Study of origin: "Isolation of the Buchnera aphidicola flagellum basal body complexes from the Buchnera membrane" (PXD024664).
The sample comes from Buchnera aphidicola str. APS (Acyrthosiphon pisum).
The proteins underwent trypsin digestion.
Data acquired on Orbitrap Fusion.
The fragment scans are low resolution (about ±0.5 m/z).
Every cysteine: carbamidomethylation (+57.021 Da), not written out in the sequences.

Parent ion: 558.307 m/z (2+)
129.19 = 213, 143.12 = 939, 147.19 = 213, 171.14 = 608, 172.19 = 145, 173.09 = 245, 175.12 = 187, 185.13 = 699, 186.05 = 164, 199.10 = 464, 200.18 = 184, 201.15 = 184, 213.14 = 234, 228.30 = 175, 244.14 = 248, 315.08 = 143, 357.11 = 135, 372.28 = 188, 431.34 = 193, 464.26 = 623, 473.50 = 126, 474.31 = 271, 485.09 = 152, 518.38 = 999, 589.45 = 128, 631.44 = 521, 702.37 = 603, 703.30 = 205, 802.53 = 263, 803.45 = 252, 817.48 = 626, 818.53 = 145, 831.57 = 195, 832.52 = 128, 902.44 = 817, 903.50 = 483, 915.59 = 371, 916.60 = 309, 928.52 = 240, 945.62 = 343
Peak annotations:
147.19 y1+
431.34 y4+
518.38 y5+
631.44 y6+
702.37 y7+
817.48 y8+
945.62 y9+
473.50 y9++
171.14 b2+
129.19 y1-H2O+
928.52 y9-NH3+
143.12 a2+
703.30 y7+ iso1
818.53 y8+ iso1
Assignment: GIQDAISGNLK
Confidence: near certain, 99%
Formula: C47H82N14O17; Backbone bonds with an ion: 7 of 10; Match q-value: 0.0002; From protein: FKBP-type peptidyl-prolyl cis-trans isomerase FkpA (fkpA, P57599); Precursor neutral mass: 1114.599 Da